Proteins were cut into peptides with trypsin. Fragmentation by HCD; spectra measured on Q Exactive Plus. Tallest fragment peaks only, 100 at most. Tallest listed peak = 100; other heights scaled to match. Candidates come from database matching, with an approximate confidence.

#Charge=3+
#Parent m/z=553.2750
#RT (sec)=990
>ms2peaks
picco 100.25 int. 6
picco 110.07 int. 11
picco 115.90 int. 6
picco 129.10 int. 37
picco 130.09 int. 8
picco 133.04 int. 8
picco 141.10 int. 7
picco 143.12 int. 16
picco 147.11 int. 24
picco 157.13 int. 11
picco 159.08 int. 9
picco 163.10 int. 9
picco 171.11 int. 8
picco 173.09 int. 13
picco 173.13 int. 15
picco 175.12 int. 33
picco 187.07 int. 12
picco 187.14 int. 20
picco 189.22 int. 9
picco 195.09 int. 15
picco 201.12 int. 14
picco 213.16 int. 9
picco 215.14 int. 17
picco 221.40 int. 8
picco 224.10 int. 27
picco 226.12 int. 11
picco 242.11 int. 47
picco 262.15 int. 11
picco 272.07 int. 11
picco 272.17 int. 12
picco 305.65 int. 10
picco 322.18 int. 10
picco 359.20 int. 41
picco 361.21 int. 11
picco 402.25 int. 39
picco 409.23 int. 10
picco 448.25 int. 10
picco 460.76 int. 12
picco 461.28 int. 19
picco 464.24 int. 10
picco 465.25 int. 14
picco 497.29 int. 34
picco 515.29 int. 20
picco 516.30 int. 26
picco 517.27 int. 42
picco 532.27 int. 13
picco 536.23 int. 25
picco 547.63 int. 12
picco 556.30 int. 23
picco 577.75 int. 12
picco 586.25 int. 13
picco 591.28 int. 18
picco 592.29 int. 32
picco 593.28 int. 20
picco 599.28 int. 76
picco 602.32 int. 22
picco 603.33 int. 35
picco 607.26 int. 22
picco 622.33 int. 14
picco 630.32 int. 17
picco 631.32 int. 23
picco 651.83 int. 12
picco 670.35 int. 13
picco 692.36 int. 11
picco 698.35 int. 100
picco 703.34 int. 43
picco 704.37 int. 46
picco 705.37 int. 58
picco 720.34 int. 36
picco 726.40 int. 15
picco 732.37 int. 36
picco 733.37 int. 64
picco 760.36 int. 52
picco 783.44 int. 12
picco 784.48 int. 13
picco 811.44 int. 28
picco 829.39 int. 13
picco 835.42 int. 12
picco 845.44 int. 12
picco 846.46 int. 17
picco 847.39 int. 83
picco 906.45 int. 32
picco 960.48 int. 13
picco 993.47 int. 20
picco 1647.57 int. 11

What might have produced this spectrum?
ERSPEVLSGGEDGAVR (high)

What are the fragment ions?
175.12 y1, 402.25 y4, 517.27 y5, 703.34 y7, 760.36 y8, 847.39 y9, 960.48 y10, 599.28 b5, 698.35 b6, 811.44 b7, 829.39 y9-H2O, 670.35 a6, 783.44 a7

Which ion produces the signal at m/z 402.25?
The peak at m/z 402.25 is y4: the last 4 residues (GAVR), charge 1+.

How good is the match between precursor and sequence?
m/z calculated: 553.2762. Resulting error: -2.1 ppm.

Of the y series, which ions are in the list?
y1, y4, y5, y7, y8, y9 and y10.